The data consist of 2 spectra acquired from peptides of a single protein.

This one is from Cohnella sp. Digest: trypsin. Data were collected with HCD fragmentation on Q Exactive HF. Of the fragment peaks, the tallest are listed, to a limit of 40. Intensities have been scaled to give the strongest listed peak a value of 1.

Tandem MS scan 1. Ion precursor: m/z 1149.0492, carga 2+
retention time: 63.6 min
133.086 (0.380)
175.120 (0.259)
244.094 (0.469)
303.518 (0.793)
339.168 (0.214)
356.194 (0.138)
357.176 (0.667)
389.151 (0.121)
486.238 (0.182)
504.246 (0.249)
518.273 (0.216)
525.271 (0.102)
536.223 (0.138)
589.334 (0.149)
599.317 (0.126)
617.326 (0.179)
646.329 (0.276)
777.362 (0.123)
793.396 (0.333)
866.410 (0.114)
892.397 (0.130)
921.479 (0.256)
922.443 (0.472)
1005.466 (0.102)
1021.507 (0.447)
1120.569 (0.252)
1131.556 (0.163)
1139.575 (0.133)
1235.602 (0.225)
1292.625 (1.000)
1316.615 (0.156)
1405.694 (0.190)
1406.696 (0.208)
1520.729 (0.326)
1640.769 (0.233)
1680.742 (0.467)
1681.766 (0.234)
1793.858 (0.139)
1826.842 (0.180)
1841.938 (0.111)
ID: ENIFLC[Carbamidomethyl]DIGDVVEFQNGTAR
Certainty: 0.99
Competing matches: none
Matched peaks: y1 (175.120), y5 (518.273), y6 (646.329), y7 (793.396), y8 (922.443), y9 (1021.507), y10 (1120.569), y11 (1235.602), y12 (1292.625), y13 (1405.694), y14 (1520.729), y15 (1680.742), y16 (1793.858), b2 (244.094), b3 (357.176), b4 (504.246), b5 (617.326), b6 (777.362), b7 (892.397), b8 (1005.466), b3-H2O (339.168), b4-H2O (486.238), b5-H2O (599.317), a5 (589.334), LC[Carbamidomethyl]D internal (389.151), y13 isotope (1406.696)

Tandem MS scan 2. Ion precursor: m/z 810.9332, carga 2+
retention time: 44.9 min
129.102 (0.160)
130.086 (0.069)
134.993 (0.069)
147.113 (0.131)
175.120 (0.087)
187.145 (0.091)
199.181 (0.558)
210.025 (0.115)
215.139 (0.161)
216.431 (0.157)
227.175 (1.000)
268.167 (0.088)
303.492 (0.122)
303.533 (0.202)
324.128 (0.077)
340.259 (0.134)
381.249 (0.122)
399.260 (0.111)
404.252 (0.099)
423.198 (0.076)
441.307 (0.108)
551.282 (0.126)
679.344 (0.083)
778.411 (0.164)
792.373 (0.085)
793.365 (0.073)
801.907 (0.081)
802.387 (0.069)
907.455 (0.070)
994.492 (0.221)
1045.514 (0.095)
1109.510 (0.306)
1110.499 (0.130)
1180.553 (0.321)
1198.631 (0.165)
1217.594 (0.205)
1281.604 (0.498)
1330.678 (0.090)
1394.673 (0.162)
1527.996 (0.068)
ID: ILITADSEVQM[Oxidation]GSIK
Certainty: 0.99
Competing matches: none
Matched peaks: y1 (147.113), y4 (404.252), y5 (551.282), y6 (679.344), y7 (778.411), y8 (907.455), y9 (994.492), y10 (1109.510), y11 (1180.553), y12 (1281.604), y13 (1394.673), b2 (227.175), b3 (340.259), b4 (441.307), b11 (1217.594), y1-H2O (129.102), y1-NH3 (130.086), y10-CH4SO (1045.514), y13-CH4SO (1330.678), a2 (199.181), IT-CO internal (187.145), IT internal (215.139), LITA internal (399.260)

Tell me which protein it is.
Ribonuclease J (rnj, A0ABT6TJX5, Cohnella hashimotonis).

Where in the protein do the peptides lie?
ILITADSEVQMGSIK (121-135), ENIFLCDIGDVVEFQNGTAR (415-434).

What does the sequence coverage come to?
They cover 35 of 559 residues (6%).